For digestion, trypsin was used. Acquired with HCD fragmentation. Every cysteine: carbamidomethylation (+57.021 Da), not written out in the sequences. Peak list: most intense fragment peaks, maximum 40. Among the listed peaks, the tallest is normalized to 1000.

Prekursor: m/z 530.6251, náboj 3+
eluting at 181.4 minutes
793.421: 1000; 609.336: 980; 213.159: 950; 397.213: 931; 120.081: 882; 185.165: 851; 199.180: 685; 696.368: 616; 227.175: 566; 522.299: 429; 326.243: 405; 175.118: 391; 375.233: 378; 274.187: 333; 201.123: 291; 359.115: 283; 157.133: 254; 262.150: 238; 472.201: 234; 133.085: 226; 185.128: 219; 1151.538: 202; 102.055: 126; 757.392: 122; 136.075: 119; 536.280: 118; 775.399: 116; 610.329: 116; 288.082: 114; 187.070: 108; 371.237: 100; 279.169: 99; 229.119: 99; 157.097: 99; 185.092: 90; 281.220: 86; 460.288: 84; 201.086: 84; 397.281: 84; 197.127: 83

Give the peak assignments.
120.081 → imm F
157.097 → internal-PS-CO
157.133 → internal-LA-CO
175.118 → y1
185.092 → internal-PS
185.128 → internal-LA
185.165 → a2
187.070 → internal-AD
199.180 → internal-LI-CO
201.123 → internal-LS
213.159 → b2
227.175 → internal-LI
262.150 → y2
288.082 → internal-DGD
326.243 → b3
375.233 → y3
397.213 → y7²⁺
522.299 → y4
609.336 → y5
696.368 → y6
775.399 → y7-H2O
793.421 → y7
1151.538 → y11

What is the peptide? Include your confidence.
{"VLILADGDPSSFLSR": "very strong, 99%"}

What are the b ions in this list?
b2 and b3.

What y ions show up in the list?
y1, y2, y3, y4, y5, y6, y7 and y11.

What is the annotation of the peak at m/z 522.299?
m/z 522.299 is labelled y4, which refers to the last 4 residues (FLSR), charge 1+.

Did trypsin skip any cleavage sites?
No missed cleavages.